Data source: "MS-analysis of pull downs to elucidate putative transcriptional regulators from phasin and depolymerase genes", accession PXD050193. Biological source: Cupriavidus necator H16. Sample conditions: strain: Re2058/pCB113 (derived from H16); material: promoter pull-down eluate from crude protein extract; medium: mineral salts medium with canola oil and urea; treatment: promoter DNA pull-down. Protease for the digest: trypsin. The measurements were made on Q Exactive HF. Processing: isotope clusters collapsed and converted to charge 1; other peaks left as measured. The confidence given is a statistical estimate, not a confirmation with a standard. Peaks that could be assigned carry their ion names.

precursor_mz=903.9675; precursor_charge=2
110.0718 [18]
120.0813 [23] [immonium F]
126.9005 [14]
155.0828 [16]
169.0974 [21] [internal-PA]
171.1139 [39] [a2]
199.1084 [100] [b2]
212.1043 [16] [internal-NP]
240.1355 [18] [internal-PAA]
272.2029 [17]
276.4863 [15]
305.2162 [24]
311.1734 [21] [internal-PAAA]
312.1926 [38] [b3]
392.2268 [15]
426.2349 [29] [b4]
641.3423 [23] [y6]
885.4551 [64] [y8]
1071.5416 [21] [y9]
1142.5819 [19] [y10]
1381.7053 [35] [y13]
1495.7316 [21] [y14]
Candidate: (+26)-TALNPAAAWPFPTGNRP
Probability correct: 40%
Also possible: other (confidence 60%)